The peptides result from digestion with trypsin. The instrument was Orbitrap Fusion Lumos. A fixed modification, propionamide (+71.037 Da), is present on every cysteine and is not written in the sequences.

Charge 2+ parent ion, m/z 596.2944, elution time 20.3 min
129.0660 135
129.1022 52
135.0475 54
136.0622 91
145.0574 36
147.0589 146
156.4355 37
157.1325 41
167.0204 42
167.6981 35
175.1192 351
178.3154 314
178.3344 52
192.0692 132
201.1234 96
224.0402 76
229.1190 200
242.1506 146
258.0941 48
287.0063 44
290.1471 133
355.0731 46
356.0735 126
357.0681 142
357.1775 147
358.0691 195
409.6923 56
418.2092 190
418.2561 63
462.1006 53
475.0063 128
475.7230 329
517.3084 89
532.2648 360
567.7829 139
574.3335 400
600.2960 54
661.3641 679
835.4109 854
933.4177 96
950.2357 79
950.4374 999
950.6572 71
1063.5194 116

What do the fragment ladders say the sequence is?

Precursor neutral mass is 1190.574 Da (m/z 596.2944, charge state 2+).

y ladder as read from the C-terminus, with water plus a proton (19.018) as the base:
y1 175.1192: +156.1014 = R
y2 290.1471: +115.0279 = D
y4 517.3084: +227.1613 = a gap that may be K + V (this step gives no order)
y5 574.3335: +57.0251 = G
y6 661.3641: +87.0306 = S
y7 835.4109: +174.0468 = C(+71.04)
y8 950.4374: +115.0265 = D
y9 1063.5194: +113.0820 = L/I
What remains between the final y ion and the whole peptide (MH+)? 128.06 = a gap that may be Q, or A + G (this step gives no order)

The b series goes from the N-terminus, and its starting value is a proton (1.007):
b? 129.0660: +128.0587 = a gap that may be Q, or A + G (this step gives no order)
b? 242.1506: +113.0846 = L/I
b? 357.1775: +115.0269 = D

Reading, N- to C-terminus: [128.0587 Da]LDCSG[227.1613 Da]DR (unresolved stretches are given as masses). Any L could be I.

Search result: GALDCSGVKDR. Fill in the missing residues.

- GA: calculated 128.059, observed 128.0587
- VK: calculated 227.163, observed 227.1613
The peptide's calculated mass is 1190.571 Da.

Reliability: 99%
Fragment matches: [(129.0660, "b2"), (175.1192, "y1"), (201.1234, "int. LD-CO"), (229.1190, "int. LD"), (242.1506, "b3"), (290.1471, "y2"), (357.1775, "b4"), (409.6923, "y7-NH3++"), (418.2092, "y7++"), (475.7230, "y8++"), (517.3084, "y4"), (532.2648, "y9++"), (567.7829, "y10++"), (574.3335, "y5"), (661.3641, "y6"), (835.4109, "y7"), (933.4177, "y8-NH3"), (950.4374, "y8"), (1063.5194, "y9")]